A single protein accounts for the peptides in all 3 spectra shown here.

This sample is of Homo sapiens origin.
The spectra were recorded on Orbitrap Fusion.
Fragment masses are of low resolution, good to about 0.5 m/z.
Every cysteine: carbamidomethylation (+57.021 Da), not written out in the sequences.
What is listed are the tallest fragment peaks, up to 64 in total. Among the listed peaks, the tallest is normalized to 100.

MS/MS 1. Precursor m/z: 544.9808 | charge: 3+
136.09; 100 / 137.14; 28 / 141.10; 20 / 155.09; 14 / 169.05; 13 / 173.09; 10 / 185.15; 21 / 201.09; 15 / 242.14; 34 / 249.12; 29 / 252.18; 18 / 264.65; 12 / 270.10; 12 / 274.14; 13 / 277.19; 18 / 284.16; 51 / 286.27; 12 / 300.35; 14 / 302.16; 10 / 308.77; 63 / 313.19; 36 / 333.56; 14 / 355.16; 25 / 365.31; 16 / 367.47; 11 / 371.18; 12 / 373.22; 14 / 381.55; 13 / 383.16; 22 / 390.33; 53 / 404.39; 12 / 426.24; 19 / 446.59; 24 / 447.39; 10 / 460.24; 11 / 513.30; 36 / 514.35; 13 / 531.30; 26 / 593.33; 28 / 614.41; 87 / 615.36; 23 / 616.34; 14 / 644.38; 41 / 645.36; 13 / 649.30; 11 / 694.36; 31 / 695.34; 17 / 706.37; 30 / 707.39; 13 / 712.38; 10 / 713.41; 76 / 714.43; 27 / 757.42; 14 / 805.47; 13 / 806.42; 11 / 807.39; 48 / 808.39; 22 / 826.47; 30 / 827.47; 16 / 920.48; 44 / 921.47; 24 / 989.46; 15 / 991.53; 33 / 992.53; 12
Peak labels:
* 136.09 = imm(Y)
* 155.09 = y1
* 242.14 = y2
* 274.14 = b2
* 313.19 = y3
* 371.18 = b3-18
* 404.39 = b7(2+)
* 426.24 = y4
* 460.24 = b4
* 513.30 = y5
* 514.35 = y5 iso1
* 531.30 = b5
* 614.41 = y6
* 615.36 = y6 iso1
* 644.38 = b6
* 645.36 = b6 iso1
* 713.41 = y7
* 714.43 = y7 iso1
* 807.39 = b7
* 808.39 = b7 iso1
* 826.47 = y8
* 827.47 = y8 iso1
* 920.48 = b8
* 921.47 = b8 iso1
Proposed sequence: HK[Label:13C(6)15N(2)]DAAIYLVTSLASK[Label:13C(6)15N(2)]
Assignment confidence: 0.99

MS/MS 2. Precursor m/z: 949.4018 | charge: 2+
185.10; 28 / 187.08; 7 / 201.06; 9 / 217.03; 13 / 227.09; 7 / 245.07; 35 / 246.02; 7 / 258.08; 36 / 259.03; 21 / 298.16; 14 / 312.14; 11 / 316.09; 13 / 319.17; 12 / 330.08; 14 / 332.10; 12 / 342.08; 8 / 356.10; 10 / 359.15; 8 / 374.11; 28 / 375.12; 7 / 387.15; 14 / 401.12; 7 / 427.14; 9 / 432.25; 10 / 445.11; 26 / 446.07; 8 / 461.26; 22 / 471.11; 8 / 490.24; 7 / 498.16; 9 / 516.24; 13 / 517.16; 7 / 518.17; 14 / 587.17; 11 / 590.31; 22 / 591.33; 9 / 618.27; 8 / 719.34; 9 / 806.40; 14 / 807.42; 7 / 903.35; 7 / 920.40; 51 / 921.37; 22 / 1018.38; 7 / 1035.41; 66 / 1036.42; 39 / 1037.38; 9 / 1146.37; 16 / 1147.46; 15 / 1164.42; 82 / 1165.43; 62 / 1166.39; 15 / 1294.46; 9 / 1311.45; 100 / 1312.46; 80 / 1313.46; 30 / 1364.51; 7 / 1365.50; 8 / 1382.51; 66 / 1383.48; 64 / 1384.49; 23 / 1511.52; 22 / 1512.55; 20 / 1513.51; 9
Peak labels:
* 185.10 = y1
* 258.08 = b3
* 298.16 = y2
* 359.15 = a4
* 387.15 = b4
* 461.26 = y3
* 498.16 = b5-18
* 516.24 = b5
* 518.17 = y8(2+)
* 587.17 = b6
* 590.31 = y4
* 591.33 = y4 iso1
* 719.34 = y5
* 806.40 = y6
* 807.42 = y6 iso1
* 903.35 = y7-17
* 920.40 = y7
* 921.37 = y7 iso1
* 1018.38 = y8-17
* 1035.41 = y8
* 1036.42 = y8 iso1
* 1146.37 = y9-18
* 1164.42 = y9
* 1165.43 = y9 iso1
* 1294.46 = y10-17
* 1311.45 = y10
* 1312.46 = y10 iso1
* 1364.51 = y11-18
* 1365.50 = y11-17
* 1382.51 = y11
* 1383.48 = y11 iso1
* 1511.52 = y12
* 1512.55 = y12 iso1
Proposed sequence: AADEEAFEDNSEEYIR[Label:13C(6)15N(4)]
Assignment confidence: 0.99

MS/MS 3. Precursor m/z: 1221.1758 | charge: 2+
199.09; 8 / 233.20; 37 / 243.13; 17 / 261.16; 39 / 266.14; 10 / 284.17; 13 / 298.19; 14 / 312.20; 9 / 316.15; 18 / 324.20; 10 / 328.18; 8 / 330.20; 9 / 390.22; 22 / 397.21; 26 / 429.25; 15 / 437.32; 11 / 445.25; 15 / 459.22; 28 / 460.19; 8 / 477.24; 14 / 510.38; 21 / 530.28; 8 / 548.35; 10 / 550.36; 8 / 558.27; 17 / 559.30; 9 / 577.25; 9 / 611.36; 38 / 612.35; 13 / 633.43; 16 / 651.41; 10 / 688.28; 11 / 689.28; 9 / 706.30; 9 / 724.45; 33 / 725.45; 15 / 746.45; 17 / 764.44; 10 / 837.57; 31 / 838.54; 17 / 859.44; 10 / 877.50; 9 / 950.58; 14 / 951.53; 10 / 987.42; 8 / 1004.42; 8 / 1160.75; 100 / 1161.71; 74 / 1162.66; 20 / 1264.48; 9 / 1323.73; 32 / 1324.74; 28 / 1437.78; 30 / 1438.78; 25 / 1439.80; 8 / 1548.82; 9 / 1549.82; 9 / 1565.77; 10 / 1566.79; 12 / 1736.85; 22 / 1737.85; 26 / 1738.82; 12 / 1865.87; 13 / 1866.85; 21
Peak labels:
* 233.20 = a2
* 243.13 = b2-18
* 261.16 = b2
* 266.14 = y2-18
* 284.17 = y2
* 390.22 = b3
* 397.21 = y3
* 459.22 = b4-18
* 460.19 = b4-18 iso1
* 477.24 = b4
* 510.38 = y4
* 548.35 = a5
* 558.27 = b5-18
* 611.36 = y5
* 612.35 = y5 iso1
* 688.28 = b6-17
* 724.45 = y6
* 725.45 = y6 iso1
* 837.57 = y7
* 838.54 = y7 iso1
* 859.44 = b8-17
* 950.58 = y8
* 951.53 = y8 iso1
* 987.42 = b9-17
* 1004.42 = b9
* 1160.75 = y10
* 1161.71 = y10 iso1
* 1264.48 = b11-17
* 1323.73 = y11
* 1324.74 = y11 iso1
* 1437.78 = y12
* 1438.78 = y12 iso1
* 1565.77 = y13
* 1566.79 = y13 iso1
* 1736.85 = y15
* 1737.85 = y15 iso1
Proposed sequence: FLESVEGNQNYPLLLLTLLEK[Label:13C(6)15N(2)]
Assignment confidence: 0.99

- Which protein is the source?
  Exportin-2 (CSE1L, P55060).

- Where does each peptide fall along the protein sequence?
  FLESVEGNQNYPLLLLTLLEK (32-52), AADEEAFEDNSEEYIR (356-371), HKDAAIYLVTSLASK (426-440).

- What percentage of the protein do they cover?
  52 of 971 residues, which is 5%.